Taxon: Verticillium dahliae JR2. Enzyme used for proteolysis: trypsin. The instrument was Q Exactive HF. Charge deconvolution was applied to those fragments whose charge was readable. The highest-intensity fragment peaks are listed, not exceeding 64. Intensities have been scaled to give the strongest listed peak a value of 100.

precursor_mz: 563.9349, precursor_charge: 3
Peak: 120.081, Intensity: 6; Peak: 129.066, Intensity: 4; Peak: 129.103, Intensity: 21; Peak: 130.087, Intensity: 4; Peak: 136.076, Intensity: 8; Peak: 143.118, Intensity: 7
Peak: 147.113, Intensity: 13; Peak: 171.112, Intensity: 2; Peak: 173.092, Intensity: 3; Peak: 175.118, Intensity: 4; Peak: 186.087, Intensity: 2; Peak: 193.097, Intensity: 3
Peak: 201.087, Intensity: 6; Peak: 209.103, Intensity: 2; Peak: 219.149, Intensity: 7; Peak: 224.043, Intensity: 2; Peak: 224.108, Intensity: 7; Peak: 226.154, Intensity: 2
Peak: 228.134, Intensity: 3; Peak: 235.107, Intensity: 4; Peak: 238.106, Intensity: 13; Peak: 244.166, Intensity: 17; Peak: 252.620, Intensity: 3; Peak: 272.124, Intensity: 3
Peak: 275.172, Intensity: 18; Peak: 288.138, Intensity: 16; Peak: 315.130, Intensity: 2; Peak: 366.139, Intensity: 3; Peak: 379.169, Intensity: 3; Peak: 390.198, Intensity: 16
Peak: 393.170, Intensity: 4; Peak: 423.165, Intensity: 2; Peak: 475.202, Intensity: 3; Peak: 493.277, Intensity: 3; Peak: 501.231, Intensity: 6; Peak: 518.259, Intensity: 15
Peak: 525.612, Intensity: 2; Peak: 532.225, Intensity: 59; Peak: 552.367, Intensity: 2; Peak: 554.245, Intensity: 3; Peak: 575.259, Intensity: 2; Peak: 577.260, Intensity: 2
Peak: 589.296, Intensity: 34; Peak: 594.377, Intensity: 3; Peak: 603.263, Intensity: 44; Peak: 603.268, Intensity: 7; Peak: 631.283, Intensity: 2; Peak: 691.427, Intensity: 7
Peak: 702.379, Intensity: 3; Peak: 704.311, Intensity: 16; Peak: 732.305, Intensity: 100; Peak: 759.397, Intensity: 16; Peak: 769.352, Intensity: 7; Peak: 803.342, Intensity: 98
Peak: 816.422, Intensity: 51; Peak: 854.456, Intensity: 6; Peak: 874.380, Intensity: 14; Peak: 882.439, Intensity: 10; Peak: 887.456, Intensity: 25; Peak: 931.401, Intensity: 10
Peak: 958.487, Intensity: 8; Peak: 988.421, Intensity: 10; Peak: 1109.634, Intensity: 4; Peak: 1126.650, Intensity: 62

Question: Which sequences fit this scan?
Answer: HEAHGAEAAGGLAQDGAK
Match probability: 99%

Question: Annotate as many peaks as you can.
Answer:
732.31  b7
803.34  b8
532.23  b5
816.42  y9
603.26  b6
589.30  y6
887.46  y10
129.10  y1-H2O
275.17  y3
390.20  y4
759.40  y8
704.31  a7
518.26  y5
874.38  b9
147.11  y1
238.11  b4++
931.40  b10
988.42  b11
958.49  y11
143.12  internal GL-CO
501.23  y5-NH3
201.09  internal EA
130.09  y1-NH3
129.07  internal GA
393.17  b8-H2O++
475.20  b4
272.12  internal AEA
702.38  y7
173.09  internal EA-CO
228.13  internal GGL
171.11  internal GL
209.10  internal AH
315.13  internal AQD
186.09  internal AGG

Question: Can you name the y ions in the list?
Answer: y1, y3, y4, y5, y6, y7, y8, y9, y10 and y11.

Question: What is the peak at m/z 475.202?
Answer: Peak at m/z 475.202, assigned b4: the first 4 residues (HEAH), charge 1+.